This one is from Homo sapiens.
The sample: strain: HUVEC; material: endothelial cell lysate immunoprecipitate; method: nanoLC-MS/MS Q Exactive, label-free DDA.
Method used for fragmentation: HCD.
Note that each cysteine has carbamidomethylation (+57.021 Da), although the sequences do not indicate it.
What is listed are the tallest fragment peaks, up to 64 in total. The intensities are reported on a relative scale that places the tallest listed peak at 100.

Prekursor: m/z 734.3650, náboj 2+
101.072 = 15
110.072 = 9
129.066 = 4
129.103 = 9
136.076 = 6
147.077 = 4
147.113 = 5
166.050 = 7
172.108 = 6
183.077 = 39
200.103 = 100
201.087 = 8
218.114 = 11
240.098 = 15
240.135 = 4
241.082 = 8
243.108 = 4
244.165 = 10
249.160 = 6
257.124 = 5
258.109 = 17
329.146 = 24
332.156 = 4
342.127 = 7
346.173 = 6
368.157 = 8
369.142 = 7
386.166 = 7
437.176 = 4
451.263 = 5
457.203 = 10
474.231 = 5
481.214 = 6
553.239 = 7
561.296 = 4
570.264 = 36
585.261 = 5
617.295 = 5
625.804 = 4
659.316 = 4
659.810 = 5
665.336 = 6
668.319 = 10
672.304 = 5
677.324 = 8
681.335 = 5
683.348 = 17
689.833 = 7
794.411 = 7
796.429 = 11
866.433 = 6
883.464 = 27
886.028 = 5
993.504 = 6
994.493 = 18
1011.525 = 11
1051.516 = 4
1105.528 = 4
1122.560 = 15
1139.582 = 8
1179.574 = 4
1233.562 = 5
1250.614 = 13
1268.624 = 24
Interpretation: AQEQQSLIHTNQA (0.99)
Modifications: none
Chemical formula: C60H98N20O23
Theoretical neutral mass: 1466.7114 Da
Mass error: +2.8 ppm
Protein match: Multimerin-1 (MMRN1, Q13201)
Protein positions: 284-296
Organism: Homo sapiens
Observed mass: 1466.715 Da
Order taken from the database: A1-Q2, H9-T10
Marked peaks: 200.103 = b2, 183.077 = b2-NH3, 570.264 = y5, 883.464 = y8, 329.146 = b3, 1268.624 = y11, 994.493 = y9-NH3, 683.348 = y6, 258.109 = internal-QE, 101.072 = imm(Q), 240.098 = internal-QE-H2O, 1122.560 = y10-NH3, 1250.614 = b11, 1011.525 = y9, 796.429 = y7, 218.114 = y2, 457.203 = b4, 110.072 = imm(H), 368.157 = internal-QEQ-H2O, 201.087 = y2-NH3, 1139.582 = y10, 553.239 = y5-NH3, 689.833 = b12 2+, 386.166 = internal-QEQ, 172.108 = a2, 993.504 = y9-H2O, 481.214 = internal-HTNQ, 866.433 = y8-NH3, 665.336 = y6-H2O, 257.124 = internal-QQ, 585.261 = b5, 451.263 = internal-SLIH, 617.295 = b11-NH3 2+, 243.108 = internal-NQ, 625.804 = b11 2+, 332.156 = y3